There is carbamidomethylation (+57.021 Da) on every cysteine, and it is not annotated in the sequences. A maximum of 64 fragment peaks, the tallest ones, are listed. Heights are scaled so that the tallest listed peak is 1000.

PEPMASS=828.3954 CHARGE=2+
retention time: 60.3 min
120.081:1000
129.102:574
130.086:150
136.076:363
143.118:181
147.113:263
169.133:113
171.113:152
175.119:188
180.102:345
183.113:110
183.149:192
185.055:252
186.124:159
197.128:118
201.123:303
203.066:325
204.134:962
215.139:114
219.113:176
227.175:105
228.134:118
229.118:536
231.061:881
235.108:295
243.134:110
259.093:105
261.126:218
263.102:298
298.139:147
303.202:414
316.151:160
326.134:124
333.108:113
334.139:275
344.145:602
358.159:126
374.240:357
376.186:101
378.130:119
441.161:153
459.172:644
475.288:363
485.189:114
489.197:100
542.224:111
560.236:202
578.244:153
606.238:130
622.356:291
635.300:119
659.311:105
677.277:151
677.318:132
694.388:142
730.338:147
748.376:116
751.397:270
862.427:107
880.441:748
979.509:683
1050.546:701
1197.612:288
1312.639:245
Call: DDLDFAVEQ[Deamidated]FTAVGK, near certain, 99%
Molecular formula: C74H110N16O27
Monoisotopic mass: 1654.7726 Da
Error: +2.2 ppm
Bonds covered: 13 of 14
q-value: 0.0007
Source protein: 8-amino-7-oxononanoate synthase (COPRO5265_1289, B5Y9Z4)
Organism: Coprothermobacter proteolyticus
Precursor neutral mass: 1654.776 Da
Peak identities:
m/z 147.113: y1+ +K
m/z 204.134: y2+ +G
m/z 303.202: y3+ +V
m/z 374.240: y4+ +A
m/z 475.288: y5+ +T
m/z 622.356: y6+ +F
m/z 751.397: y7+ +Q[Deamidated]
m/z 880.441: y8+ +E
m/z 979.509: y9+ +V
m/z 1050.546: y10+ +A
m/z 1197.612: y11+ +F
m/z 1312.639: y12+ +D
m/z 231.061: b2+ +DD
m/z 344.145: b3+ +L
m/z 459.172: b4+ +D
m/z 606.238: b5+ +F
m/z 677.277: b6+ +A
m/z 129.102: y1-H2O+
m/z 130.086: y1-NH3+
m/z 186.124: y2-H2O+
m/z 862.427: y8-H2O+
m/z 326.134: b3-H2O+
m/z 441.161: b4-H2O+
m/z 203.066: a2+
m/z 316.151: a3+
m/z 578.244: a5+
m/z 143.118: int(AV-CO)
m/z 171.113: int(AV)
m/z 201.123: int(DL-CO)
m/z 219.113: int(FA)
m/z 228.134: int(AVG)
m/z 229.118: int(DL)
m/z 235.108: int(DF-CO)
m/z 259.093: int(EQ[Deamidated])
m/z 263.102: int(DF)
m/z 334.139: int(DFA)
m/z 358.159: int(VEQ[Deamidated])
m/z 376.186: int(LDF)
m/z 120.081: immonium F

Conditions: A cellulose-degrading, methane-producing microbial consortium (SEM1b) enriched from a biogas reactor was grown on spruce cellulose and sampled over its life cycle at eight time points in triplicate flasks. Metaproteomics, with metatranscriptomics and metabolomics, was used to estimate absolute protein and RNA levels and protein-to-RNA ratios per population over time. Digestion enzyme: trypsin. Fragment spectra were generated by HCD and measured on Q Exactive.